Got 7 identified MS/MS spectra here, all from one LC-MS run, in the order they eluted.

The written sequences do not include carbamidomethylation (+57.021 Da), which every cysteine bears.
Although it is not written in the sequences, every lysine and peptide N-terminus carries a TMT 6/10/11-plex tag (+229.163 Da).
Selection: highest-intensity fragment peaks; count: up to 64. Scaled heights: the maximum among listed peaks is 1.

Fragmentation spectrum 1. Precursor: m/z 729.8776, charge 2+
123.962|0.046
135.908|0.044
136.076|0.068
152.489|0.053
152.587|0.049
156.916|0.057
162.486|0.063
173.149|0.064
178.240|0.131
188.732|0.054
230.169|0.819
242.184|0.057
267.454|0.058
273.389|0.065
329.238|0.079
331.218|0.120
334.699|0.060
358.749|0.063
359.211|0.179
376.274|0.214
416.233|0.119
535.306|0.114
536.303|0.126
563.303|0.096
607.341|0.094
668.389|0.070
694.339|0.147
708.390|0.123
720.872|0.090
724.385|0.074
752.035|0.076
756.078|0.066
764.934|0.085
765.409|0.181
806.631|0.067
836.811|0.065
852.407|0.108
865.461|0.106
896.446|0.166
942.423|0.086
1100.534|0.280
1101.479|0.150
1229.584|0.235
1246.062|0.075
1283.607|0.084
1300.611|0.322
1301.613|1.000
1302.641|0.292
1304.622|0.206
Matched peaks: y1 +K at 376.274, y2 +C at 536.303, y3 +A at 607.341, y4 +T at 708.390, y5 +G at 765.409, y6 +M at 896.446, y8 +GF at 1100.534, b1 +E at 359.211, b2 +G at 416.233, b3 +F at 563.303, b4 +M at 694.339, b6 +GT at 852.407, a1 at 331.218, a3 at 535.306, precursor-H2O++ at 720.872, cleaved tag at 230.169
Likeliest peptide: EGFMGTACK
Chance of being right: 0.99
Runners-up: n/a
PTMs: only the fixed ones | Matched intensity: 42% | Bonds covered: 8 of 8 | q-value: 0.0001 | Observed mass: 1457.741 Da

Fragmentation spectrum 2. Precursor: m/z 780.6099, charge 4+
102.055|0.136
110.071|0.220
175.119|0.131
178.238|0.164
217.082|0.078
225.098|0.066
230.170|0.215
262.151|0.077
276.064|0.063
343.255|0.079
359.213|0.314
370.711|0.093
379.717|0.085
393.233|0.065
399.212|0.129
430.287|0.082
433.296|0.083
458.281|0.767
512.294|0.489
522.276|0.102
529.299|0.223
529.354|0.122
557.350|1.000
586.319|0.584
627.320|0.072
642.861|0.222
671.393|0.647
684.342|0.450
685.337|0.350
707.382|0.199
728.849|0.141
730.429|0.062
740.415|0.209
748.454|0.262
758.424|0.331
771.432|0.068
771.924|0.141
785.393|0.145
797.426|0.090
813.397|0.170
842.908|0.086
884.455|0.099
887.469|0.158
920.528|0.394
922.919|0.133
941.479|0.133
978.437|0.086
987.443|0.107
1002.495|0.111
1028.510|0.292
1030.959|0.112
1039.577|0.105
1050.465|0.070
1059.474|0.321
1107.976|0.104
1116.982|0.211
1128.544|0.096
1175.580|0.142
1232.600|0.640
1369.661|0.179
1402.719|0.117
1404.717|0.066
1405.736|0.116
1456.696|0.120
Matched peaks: y1 +R at 175.119, y2 +S at 262.151, y3 +H at 399.212, y4 +L at 512.294, y5 +D at 627.320, y6 +G at 684.342, y7 +L at 797.426, y8 +S at 884.455, y9 +G at 941.479, y10 +S at 1028.510, y11 +F at 1175.580, y18++ at 987.443, y19++ +S at 1030.959, y20++ +G at 1059.474, y21++ +D at 1116.982, b1 +E at 359.213, b2 +V at 458.281, b3 +V at 557.350, b4 +N at 671.393, b5 +S at 758.424, b6 +E at 887.469, b7 +D at 1002.495, y18-H2O++ at 978.437, y20-H2O++ at 1050.465, y21-H2O++ at 1107.976, b5-H2O at 740.415, b9-H2O at 1128.544, a2 at 430.287, a3 at 529.354, a5 at 730.429, int(SE) at 217.082, int(SH) at 225.098, int(DC) at 276.064, Imm-E at 102.055, Imm-H at 110.071, cleaved tag at 230.170
Likeliest peptide: EVVNSEDGSDCDLSHAFSGSLGDLHSR
Chance of being right: 0.99
Runners-up: n/a
PTMs: only the fixed ones | Matched intensity: 60% | Bonds covered: 20 of 26 | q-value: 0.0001 | Observed mass: 3118.410 Da
Probably co-isolated: YEYQPFAGK, 2+, precursor 780.93. Ions: y2 at 433.296, b2 at 522.276, b3 at 685.337, y5 at 748.454, b4 at 813.397, y7 at 1039.577

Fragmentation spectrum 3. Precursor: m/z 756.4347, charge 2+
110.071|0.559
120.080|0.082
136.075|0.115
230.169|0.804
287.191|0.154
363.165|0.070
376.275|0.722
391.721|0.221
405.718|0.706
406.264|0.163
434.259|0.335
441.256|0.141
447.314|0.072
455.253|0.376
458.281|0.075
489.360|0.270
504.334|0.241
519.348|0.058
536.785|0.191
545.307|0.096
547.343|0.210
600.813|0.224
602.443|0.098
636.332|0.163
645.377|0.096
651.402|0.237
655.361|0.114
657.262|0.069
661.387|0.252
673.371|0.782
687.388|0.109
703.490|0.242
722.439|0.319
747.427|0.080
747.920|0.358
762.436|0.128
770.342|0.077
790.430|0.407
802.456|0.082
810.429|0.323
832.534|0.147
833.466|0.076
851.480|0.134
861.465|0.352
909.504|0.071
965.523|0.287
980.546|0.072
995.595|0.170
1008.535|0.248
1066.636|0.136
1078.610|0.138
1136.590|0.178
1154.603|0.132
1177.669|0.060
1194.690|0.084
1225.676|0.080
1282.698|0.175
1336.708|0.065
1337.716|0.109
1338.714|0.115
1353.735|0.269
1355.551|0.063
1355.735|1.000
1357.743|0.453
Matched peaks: y1 +K at 376.275, y2 +Q at 504.334, y3 +F at 651.402, y4 +A at 722.439, y5 +E at 851.480, y6 +N at 965.523, y7 +L at 1078.610, y8 +F at 1225.676, b1 +G at 287.191, b2 +F at 434.259, b3 +L at 547.343, b4 +N at 661.387, b5 +E at 790.430, b6 +A at 861.465, b7 +F at 1008.535, b8 +Q at 1136.590, y5-H2O at 833.466, a2 at 406.264, a3 at 519.348, a5 at 762.436, a7 at 980.546, precursor-H2O++ at 747.427, precursor-NH3++ at 747.920, Imm-F at 120.080, cleaved tag at 230.169
Likeliest peptide: GFLNEAFQK
Chance of being right: 0.99
Runners-up: n/a
PTMs: only the fixed ones | Matched intensity: 42% | Bonds covered: 8 of 8 | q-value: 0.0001 | Observed mass: 1510.855 Da

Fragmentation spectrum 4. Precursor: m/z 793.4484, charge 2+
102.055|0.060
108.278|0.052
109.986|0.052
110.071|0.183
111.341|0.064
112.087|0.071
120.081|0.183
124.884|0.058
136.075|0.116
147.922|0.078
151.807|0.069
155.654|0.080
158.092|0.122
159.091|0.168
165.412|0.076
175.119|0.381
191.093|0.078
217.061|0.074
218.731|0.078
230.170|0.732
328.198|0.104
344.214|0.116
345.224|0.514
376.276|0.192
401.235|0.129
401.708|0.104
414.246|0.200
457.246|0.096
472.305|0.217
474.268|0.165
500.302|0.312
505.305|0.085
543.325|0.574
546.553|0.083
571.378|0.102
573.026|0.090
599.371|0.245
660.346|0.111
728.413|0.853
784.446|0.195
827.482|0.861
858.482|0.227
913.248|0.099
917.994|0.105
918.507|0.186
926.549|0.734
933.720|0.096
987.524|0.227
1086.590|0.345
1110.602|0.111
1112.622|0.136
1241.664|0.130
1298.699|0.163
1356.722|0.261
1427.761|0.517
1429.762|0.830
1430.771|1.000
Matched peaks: y1 +R at 175.119, y3 +GL at 345.224, y4 +E at 474.268, y5 +W at 660.346, y7 +VV at 858.482, y8 +E at 987.524, y9 +V at 1086.590, b2 +GG at 344.214, b3 +G at 401.235, b4 +V at 500.302, b5 +V at 599.371, b6 +E at 728.413, b7 +V at 827.482, b8 +V at 926.549, b9 +W at 1112.622, b10 +E at 1241.664, b11 +G at 1298.699, y1-NH3 at 158.092, y3-NH3 at 328.198, a4 at 472.305, a5 at 571.378, precursor-H2O++ at 784.446, Imm-E at 102.055, Imm-R-NH3 at 112.087, Imm-W at 159.091, cleaved tag at 230.170
Likeliest peptide: GGGVVEVVWEGLR
Chance of being right: 0.99
Runners-up: n/a
PTMs: only the fixed ones | Matched intensity: 56% | Bonds covered: 11 of 12 | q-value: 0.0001 | Observed mass: 1584.882 Da

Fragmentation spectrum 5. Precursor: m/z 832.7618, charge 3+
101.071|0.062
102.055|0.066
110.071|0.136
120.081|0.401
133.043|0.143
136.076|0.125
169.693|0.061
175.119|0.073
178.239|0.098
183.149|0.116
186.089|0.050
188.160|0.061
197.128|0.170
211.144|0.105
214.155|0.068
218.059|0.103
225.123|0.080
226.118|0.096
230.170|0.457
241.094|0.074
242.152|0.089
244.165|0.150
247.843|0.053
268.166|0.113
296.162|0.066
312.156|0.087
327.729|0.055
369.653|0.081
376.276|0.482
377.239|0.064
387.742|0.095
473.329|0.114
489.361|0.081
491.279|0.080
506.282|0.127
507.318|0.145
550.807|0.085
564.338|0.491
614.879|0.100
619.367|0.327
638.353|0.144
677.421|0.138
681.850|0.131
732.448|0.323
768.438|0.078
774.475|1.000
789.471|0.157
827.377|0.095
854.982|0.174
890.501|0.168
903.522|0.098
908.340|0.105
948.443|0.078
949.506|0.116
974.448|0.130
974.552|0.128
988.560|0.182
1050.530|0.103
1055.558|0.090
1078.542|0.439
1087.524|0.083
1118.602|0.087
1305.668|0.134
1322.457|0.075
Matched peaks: y1 +K at 376.276, y2 +M at 507.318, y3 +G at 564.338, y4 +L at 677.421, y5 +P at 774.475, y5++ at 387.742, y6 +E at 903.522, y7 +A at 974.552, b1 +F at 377.239, b2 +E at 506.282, b3 +L at 619.367, b4 +L at 732.448, b5 +G at 789.471, b6 +C at 949.506, b7 +E at 1078.542, b9 +LN at 1305.668, int(PL-CO) at 183.149, int(PL) at 211.144, int(GC) at 218.059, int(PLG) at 268.166, Imm-E at 102.055, Imm-F at 120.081, Imm-C(cam) at 133.043, cleaved tag at 230.170
Likeliest peptide: FELLGCELNGCAEPLGMK
Chance of being right: 0.99
Runners-up: n/a
PTMs: only the fixed ones | Matched intensity: 60% | Bonds covered: 15 of 17 | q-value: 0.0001 | Observed mass: 2495.264 Da

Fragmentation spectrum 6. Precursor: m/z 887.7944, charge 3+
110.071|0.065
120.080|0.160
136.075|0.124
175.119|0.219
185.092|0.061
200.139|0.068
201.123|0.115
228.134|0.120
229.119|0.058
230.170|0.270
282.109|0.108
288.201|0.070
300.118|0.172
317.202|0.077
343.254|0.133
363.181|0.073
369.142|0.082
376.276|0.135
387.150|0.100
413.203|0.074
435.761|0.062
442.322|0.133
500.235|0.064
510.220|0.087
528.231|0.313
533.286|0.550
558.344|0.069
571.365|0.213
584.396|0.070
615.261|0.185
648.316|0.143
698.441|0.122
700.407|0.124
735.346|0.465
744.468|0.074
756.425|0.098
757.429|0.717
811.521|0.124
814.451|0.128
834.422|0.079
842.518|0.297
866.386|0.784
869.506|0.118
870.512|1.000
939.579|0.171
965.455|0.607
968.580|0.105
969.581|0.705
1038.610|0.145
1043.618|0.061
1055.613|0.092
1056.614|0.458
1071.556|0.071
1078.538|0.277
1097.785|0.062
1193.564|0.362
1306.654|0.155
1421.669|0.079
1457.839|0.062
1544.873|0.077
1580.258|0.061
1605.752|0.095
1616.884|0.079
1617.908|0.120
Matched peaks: y1 +R at 175.119, y3 +GM at 363.181, y5 +GL at 533.286, y6 +D at 648.316, y7 +S at 735.346, y8 +M at 866.386, y9 +V at 965.455, y10 +L at 1078.538, y11 +D at 1193.564, y12 +L at 1306.654, y13 +D at 1421.669, y15 +PS at 1605.752, b1 +L at 343.254, b2 +V at 442.322, b3 +E at 571.365, b4 +E at 700.407, b5 +G at 757.429, b6 +I at 870.512, b7 +V at 969.581, b8 +S at 1056.614, b8-H2O at 1038.610, a6 at 842.518, int(SP) at 185.092, int(VE-CO) at 201.123, int(GLG) at 228.134, int(VE) at 229.119, int(PSD-H2O) at 282.109, int(PSD) at 300.118, int(SPSD) at 387.150, int(PSDL) at 413.203, int(PSDLD) at 528.231, cleaved tag at 230.170
Likeliest peptide: LVEEGIVSPSDLDLVMSDGLGMR
Chance of being right: 0.99
Runners-up: n/a
PTMs: only the fixed ones | Matched intensity: 75% | Bonds covered: 19 of 22 | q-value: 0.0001 | Observed mass: 2660.361 Da

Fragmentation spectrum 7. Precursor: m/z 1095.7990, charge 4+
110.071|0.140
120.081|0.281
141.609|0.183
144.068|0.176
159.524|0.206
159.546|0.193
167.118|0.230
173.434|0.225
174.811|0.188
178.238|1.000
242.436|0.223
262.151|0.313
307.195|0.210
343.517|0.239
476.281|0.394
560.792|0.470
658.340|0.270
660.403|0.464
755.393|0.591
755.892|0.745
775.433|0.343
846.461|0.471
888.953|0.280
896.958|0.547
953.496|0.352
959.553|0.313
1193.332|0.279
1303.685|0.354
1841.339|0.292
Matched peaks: y2 +SR at 262.151, y4 +TI at 476.281, y6 +AL at 660.403, y7 +D at 775.433, y8 +A at 846.461, y9 +L at 959.553, y12 +TNE at 1303.685, b7++ at 560.792, Imm-H at 110.071, Imm-F at 120.081
Likeliest peptide: HLQM(ox)DIHIFEPQGISFLETESTFMTNELADALTISR
Chance of being right: 0.90
Runners-up: n/a
PTMs: oxidation on M4 | Matched intensity: 36% | Bonds covered: 8 of 35 | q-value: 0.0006 | Observed mass: 4379.167 Da

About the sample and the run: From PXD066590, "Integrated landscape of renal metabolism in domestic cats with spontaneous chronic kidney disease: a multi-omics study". The sample was prepared from Felis catus. Sample details: material: kidney medulla. Digest: trypsin. The instrument in this experiment was Orbitrap Fusion Lumos.